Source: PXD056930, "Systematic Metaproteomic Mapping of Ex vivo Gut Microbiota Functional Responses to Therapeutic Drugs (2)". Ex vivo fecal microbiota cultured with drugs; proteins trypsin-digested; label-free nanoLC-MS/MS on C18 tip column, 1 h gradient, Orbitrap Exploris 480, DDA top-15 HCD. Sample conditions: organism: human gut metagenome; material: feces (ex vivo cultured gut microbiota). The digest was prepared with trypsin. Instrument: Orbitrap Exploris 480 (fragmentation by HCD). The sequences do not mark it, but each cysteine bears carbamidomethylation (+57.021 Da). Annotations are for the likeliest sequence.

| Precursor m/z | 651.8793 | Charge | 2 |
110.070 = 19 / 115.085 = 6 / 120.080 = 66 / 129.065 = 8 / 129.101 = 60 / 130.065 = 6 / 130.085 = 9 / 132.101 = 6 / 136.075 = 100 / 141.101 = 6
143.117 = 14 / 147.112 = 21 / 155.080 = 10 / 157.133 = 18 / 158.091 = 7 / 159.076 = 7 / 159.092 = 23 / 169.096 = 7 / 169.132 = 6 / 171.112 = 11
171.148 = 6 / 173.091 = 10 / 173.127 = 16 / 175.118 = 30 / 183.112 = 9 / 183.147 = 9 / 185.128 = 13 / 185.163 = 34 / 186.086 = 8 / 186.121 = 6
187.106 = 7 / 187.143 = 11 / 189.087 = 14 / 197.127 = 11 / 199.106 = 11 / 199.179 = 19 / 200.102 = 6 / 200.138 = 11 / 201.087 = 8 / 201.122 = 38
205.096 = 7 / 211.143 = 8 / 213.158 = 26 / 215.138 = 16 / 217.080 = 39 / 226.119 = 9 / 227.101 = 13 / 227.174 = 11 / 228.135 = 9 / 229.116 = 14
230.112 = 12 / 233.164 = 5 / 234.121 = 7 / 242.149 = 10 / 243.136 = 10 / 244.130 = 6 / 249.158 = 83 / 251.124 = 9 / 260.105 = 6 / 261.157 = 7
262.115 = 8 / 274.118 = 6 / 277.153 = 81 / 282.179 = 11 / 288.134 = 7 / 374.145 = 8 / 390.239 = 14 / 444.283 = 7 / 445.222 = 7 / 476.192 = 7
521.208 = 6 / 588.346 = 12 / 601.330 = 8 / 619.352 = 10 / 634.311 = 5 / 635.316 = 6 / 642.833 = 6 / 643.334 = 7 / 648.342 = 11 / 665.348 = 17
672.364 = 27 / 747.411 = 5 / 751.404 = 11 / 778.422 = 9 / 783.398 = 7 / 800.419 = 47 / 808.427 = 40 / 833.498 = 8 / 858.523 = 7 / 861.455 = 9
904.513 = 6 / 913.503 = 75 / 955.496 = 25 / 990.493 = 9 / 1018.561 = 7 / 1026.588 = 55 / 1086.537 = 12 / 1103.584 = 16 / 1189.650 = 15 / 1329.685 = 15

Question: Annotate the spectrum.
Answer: 445.222 [y4] | 601.330 [y5] | 672.364 [y6] | 800.419 [y7] | 913.503 [y8] | 1026.588 [y9] | 1189.650 [y10] | 277.153 [b2] | 390.239 [b3] | 858.523 [b7] | 201.122 [y2-H2O] | 783.398 [y7-NH3] | 249.158 [a2] | 136.075 [immonium Y]

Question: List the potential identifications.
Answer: {"IYILQARPETV": 0.90}

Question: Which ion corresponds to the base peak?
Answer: That's immonium Y at m/z 136.075, in other words the immonium ion of tyrosine.